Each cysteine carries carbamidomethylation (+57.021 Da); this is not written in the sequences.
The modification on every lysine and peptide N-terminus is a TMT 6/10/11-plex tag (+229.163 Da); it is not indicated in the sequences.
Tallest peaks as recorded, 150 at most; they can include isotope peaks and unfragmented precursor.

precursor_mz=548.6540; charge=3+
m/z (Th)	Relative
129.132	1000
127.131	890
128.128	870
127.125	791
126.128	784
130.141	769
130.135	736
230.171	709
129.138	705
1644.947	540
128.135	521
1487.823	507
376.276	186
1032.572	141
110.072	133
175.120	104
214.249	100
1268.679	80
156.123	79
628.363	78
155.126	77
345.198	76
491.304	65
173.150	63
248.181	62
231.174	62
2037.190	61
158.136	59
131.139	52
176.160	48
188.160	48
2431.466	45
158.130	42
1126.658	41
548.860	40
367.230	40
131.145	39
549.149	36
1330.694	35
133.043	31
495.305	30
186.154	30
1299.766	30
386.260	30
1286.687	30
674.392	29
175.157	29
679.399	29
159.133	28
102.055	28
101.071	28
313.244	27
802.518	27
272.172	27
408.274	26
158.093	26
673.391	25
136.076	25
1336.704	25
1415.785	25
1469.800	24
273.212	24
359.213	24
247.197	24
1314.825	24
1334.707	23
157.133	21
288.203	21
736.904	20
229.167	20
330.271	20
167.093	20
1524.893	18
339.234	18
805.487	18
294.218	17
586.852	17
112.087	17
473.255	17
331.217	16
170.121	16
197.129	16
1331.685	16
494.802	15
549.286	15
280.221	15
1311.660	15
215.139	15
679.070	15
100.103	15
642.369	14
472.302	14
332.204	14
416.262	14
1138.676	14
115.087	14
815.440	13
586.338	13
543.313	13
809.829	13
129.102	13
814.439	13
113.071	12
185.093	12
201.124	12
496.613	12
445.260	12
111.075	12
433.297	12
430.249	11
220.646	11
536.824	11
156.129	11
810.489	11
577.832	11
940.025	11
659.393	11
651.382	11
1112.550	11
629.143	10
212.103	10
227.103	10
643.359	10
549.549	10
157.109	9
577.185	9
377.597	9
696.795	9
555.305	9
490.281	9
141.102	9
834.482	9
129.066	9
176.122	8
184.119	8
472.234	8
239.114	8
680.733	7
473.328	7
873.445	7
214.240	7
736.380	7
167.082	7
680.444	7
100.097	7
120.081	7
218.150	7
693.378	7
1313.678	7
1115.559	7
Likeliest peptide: DQKWHDK
Chance of being right: 99%
Modifications: only the fixed ones
Chemical formula: C66[13C]12H121N16[15N]3O19
Calculated monoisotopic mass: 1642.9400 Da
Error: +0.1 ppm
Share of listed intensity explained: 70%
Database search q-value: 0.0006
Protein: Small ribosomal subunit protein uS12 (RPS23, P62266)
Location: 19-25
Stretches of unproven order: none
Annotation: 376.276 -> y1+, 491.304 -> y2+, 628.363 -> y3+, 814.439 -> y4+, 1299.766 -> y6+, 345.198 -> b1+, 473.255 -> b2+, 1268.679 -> b6+, 445.260 -> a2+, 802.518 -> a3+, 101.071 -> imm(Q), 110.072 -> imm(H), 230.171 -> cleaved tag, 126.128 -> tag reporter, 127.125 -> tag reporter, 127.131 -> tag reporter, 128.128 -> tag reporter, 128.135 -> tag reporter, 129.132 -> tag reporter, 129.138 -> tag reporter, 130.135 -> tag reporter, 130.141 -> tag reporter, 131.139 -> tag reporter, 131.145 -> tag reporter, 111.075 -> imm(H) M+1, 231.174 -> cleaved tag M+1

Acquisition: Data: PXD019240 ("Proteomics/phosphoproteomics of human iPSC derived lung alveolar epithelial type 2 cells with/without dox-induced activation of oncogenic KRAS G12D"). Sampled organism(s): Homo sapiens. The digest was prepared with trypsin. The mass spectrometer was Q Exactive HF-X. These are deconvoluted peaks, so an ion of higher charge, the precursor included, can appear at its 1+ m/z.